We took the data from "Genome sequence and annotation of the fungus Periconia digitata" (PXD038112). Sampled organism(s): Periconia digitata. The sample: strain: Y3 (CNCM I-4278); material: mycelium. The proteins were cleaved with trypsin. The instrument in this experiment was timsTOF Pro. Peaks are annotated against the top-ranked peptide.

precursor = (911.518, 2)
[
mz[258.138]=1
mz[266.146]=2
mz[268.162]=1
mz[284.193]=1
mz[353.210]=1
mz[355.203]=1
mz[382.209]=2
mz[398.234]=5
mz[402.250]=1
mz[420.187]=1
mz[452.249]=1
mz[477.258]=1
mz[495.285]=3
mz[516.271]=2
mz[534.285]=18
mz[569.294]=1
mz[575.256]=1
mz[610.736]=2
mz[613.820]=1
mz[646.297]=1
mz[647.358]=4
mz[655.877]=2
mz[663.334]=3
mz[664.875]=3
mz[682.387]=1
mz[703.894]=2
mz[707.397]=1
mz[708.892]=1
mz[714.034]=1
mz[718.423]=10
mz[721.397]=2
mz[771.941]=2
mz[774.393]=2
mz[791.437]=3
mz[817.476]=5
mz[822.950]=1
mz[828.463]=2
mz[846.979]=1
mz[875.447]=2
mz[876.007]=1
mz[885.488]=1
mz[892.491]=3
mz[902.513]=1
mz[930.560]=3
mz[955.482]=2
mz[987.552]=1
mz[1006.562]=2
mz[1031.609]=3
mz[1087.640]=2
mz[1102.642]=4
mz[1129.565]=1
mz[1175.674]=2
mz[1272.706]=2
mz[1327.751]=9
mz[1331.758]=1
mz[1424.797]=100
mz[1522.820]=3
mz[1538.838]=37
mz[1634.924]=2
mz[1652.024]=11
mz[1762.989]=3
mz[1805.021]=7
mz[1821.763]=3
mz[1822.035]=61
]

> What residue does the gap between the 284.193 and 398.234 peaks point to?
Delta = 114.041; match: asparagine (N) (residue mass 114.043).

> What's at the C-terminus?
It is lysine (K).

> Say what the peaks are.
477.258 [y4], 534.285 [y5], 647.358 [y6], 718.423 [y7], 817.476 [y8], 930.560 [y9], 1031.609 [y10], 1102.642 [y11], 1327.751 [y13], 1424.797 [y14], 1538.838 [y15], 876.007 [y17 2+], 284.193 [b3], 398.234 [b4], 495.285 [b5], 791.437 [b8], 892.491 [b9], 1175.674 [b12], 516.271 [y5-H2O], 655.877 [y13-NH3 2+], 703.894 [y14-H2O 2+], 1634.924 [y16-NH3], 875.447 [b9-NH3], 987.552 [b10-H2O], 902.513 [precursor-H2O 2+], 1822.035 [precursor]

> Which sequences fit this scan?
#1 AVINPPQATIVAIGTTQK	secure, 99%

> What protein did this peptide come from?
Acetyltransferase component of pyruvate dehydrogenase complex (PDIGIT_LOCUS283, A0A9W4U2Q0), residues 417 to 434.

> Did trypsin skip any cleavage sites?
No, none.

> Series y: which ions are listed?
y4, y5, y6, y7, y8, y9, y10, y11, y13, y14, y15 and y17.

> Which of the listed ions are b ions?
b3, b4, b5, b8, b9 and b12.